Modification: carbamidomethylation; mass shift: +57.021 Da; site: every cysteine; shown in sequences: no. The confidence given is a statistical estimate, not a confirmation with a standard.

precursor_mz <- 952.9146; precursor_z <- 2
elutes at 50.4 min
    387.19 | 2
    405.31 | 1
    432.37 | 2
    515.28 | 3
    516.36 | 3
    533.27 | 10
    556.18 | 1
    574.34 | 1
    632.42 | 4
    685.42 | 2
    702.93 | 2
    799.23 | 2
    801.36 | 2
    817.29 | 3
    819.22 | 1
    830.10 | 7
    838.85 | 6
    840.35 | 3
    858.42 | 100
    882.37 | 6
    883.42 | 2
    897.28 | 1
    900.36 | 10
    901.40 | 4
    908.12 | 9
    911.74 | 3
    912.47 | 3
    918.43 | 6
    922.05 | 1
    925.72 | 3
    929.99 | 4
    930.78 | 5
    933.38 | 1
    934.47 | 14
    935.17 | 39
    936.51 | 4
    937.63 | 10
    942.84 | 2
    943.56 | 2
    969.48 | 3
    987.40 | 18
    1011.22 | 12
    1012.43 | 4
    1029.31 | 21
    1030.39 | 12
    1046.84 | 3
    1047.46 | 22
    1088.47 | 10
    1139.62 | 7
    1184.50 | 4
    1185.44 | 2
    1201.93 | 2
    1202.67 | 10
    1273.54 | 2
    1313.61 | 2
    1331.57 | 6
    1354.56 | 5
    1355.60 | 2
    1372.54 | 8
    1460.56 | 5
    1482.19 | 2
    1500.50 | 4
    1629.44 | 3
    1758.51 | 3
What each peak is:
  533.27 y4
  632.42 y5 +V
  858.42 y7 +PE
  987.40 y8 +E
  1088.47 y9 +T
  1202.67 y10 +N
  1331.57 y11 +E
  1460.56 y12 +E
  838.85 y14 2+ +SE
  817.29 b7
  918.43 b8 +T
  1047.46 b9 +E
  1273.54 b11 +PE
  1372.54 b12 +V
  1500.50 b13 +Q
  387.19 y3-H2O
  515.28 y4-H2O
  840.35 y7-H2O
  969.48 y8-H2O
  1184.50 y10-H2O
  1313.61 y11-H2O
  556.18 b5-H2O
  799.23 b7-H2O
  900.36 b8-H2O
  1029.31 b9-H2O
  1354.56 b12-H2O
Candidates, best first:
1. EVSEEENTEPEVQEEK (prob. 0.99)
Formula: C77H121N19O37
Monoisotopic mass: 1903.8171 Da
Matched intensity: 59%
Backbone bonds with an ion: 10 of 15
Protein: Eukaryotic translation initiation factor 3 subunit A (RPG1, P38249)
Location: 506-521
Neutral mass: 1903.815 Da

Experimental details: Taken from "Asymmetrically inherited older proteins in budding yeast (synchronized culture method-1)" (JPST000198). The sample material stems from Saccharomyces cerevisiae. Recorded for this sample: material: daughter cells; treatment: alpha-factor synchronization; time: one cell cycle after G1 release; fraction: fraction 1. The protein sample was treated with trypsin for digestion. Source instrument: LTQ Orbitrap. Expect fragment mass errors of up to 0.5 m/z.